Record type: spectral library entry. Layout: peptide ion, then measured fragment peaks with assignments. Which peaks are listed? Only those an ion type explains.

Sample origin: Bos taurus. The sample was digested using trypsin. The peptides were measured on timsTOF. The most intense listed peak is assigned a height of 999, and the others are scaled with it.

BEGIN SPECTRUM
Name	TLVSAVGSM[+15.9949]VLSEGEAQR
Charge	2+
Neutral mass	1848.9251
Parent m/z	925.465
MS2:
314.203	160 <b3+>
401.240	156 <b4+>
454.260	333 <b5-H2O+>
472.274	973 <b5+>
543.343	441 <a6+>
553.327	188 <b6-H2O+>
560.274	999 <y5+>
571.340	869 <b6+>
689.310	319 <y6+>
689.838	208 <y13++>
725.355	143 <y14++>
768.861	324 <y15++>
776.344	397 <y7+>
809.888	197 <y16-NH3++>
818.395	167 <y16++>
862.429	180 <b9+>
872.402	174 <y8-NH3+>
889.432	557 <y8+>
916.465	209 <precursor-H2O++>
988.502	181 <y9+>
989.504	203 <y9+ isotope>
1161.607	180 <b12+>
1279.584	905 <y12+>
END SPECTRUM
Assignment confidence: secure, 99%

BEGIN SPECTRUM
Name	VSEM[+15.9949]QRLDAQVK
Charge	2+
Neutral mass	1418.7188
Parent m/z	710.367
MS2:
298.138	18 <b3-H2O+>
445.276	99 <y4+>
514.743	11 <b9-H2O++>
542.296	14 <y5-H2O+>
544.282	21 <y9-NH3++>
587.774	17 <b10++>
628.828	32 <y11-CH4SO++>
660.825	31 <y11++>
747.343	17 <b6+>
796.425	26 <b7-CH4SO+>
940.521	19 <y8-NH3+>
957.429	12 <b8-H2O+>
975.448	36 <b8+>
1046.493	60 <b9+>
1110.549	22 <b10-CH4SO+>
1273.606	51 <b11+>
1419.719	999 <precursor+>
END SPECTRUM
Assignment confidence: secure, 99%

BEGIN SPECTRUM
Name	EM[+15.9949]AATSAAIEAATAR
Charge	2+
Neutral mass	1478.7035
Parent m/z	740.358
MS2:
277.085	213 <b2+>
330.110	197 <b3-H2O+>
348.121	143 <b3+>
401.145	354 <b4-H2O+>
418.235	126 <y4+>
419.154	90 <b4+>
489.280	109 <y5+>
520.202	281 <b5+>
618.320	458 <y6+>
660.256	165 <b7-H2O+>
731.410	469 <y7+>
802.439	525 <y8+>
855.453	87 <y9-H2O+>
873.483	457 <y9+>
960.505	999 <y10+>
1061.555	571 <y11+>
1132.588	320 <y12+>
1203.631	179 <y13+>
END SPECTRUM
Assignment confidence: secure, 99%